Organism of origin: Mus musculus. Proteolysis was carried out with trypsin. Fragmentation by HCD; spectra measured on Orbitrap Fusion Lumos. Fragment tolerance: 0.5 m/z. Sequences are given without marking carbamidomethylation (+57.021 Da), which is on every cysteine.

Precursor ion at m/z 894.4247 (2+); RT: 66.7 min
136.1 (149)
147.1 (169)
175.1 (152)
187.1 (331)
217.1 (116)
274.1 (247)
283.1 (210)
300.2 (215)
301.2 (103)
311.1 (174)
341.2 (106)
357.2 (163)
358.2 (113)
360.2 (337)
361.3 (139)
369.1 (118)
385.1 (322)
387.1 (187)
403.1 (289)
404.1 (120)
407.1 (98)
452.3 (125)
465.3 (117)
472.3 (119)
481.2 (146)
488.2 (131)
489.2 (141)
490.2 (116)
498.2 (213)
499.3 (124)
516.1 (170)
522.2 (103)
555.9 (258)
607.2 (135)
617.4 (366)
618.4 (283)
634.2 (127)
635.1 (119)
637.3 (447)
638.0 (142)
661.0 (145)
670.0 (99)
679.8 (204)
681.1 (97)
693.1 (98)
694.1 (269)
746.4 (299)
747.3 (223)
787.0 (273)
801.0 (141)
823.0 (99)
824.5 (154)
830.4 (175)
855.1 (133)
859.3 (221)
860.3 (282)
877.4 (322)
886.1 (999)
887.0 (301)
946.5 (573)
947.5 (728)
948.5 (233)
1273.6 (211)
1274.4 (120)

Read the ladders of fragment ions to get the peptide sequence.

The precursor has m/z 894.4247 and charge 2+, which gives a neutral mass of 1786.835 Da.

y series, read from the C-terminus, starting from water plus a proton (19.018):
y1 175.1: +156.1 = R
y3 360.2: +185.1 = maybe A + N, or G + K/Q; order not shown
y4 489.2: +129.0 = E
y5 617.4: +128.2 = K/Q
y6 746.4: +129.0 = E
y7 859.3: +112.9 = L/I
y8 946.5: +87.2 = S
How far from the last y ion to MH+? 841.3 = a gap (residues unknown)

b fragments, read from the N-terminus, starting with one proton (1.007):
b2 217.1: +216.1 = maybe D + T, or E + S; order not shown
b3 274.1: +57.0 = G
b4 403.1: +129.0 = E
b5 516.1: +113.0 = L/I

Given the precursor mass, the b ion at 516.1 and the y ion at 946.5 break bonds that are 326.2 apart: possibly Y + Y

Combined: [216.1]GEL[326.2]SLE(K/Q)E[185.1]R. These steps give only the mass of each gap. Read L as L or I.

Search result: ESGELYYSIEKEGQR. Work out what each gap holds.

- ES: calculated 216.075, observed 216.1
- YY: calculated 326.127, observed 326.2
- GQ: calculated 185.080, observed 185.1
Peptide mass: 1786.837 Da (calculated).

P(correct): 0.99
Assigned peaks:
| m/z | ion |
|---|---|
| 136.1 | Imm-Y |
| 175.1 | y1 |
| 217.1 | b2 |
| 274.1 | b3 |
| 360.2 | y3 |
| 385.1 | b4-H2O |
| 403.1 | b4 |
| 488.2 | a5 |
| 489.2 | y4 |
| 498.2 | b5-H2O |
| 516.1 | b5 |
| 617.4 | y5 |
| 637.3 | y10++ |
| 746.4 | y6 |
| 859.3 | y7 |
| 946.5 | y8 |